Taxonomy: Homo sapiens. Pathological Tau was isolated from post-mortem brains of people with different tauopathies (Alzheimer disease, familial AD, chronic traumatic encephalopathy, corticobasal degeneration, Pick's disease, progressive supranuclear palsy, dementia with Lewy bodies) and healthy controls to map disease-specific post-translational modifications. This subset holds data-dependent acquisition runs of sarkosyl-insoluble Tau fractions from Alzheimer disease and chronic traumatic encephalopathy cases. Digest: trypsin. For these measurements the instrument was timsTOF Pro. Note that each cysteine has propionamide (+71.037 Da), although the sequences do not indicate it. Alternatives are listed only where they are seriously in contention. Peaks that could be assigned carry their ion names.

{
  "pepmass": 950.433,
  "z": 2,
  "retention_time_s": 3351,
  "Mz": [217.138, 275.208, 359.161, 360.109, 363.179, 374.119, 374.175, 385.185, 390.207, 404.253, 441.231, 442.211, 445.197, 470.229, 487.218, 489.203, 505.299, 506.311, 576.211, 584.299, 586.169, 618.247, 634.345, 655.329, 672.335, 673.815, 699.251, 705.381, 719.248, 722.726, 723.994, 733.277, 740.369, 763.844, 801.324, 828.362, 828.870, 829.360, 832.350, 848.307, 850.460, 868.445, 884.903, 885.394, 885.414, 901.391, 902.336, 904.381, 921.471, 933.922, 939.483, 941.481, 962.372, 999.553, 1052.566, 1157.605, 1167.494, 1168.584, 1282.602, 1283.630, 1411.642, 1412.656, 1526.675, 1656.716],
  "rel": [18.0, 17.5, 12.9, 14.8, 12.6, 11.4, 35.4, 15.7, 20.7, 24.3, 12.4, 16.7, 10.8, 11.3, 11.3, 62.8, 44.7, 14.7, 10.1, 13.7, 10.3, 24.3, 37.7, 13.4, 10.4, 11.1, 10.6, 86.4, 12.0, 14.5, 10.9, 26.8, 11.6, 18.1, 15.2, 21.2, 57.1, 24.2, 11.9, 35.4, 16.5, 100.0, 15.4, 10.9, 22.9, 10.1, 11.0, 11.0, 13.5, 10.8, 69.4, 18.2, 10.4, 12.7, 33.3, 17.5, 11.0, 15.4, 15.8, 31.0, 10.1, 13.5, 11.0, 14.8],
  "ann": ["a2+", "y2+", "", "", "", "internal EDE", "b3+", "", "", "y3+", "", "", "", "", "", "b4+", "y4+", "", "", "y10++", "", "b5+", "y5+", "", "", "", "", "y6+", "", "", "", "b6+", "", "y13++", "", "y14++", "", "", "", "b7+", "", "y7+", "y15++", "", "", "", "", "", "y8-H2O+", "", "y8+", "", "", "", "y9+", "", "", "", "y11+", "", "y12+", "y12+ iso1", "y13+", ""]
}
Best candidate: MLEDEDDLAYAETEKK - 0.99
Molecular formula: C80H126N18O33S
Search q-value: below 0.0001
Peptide ends: one end was not made by the enzyme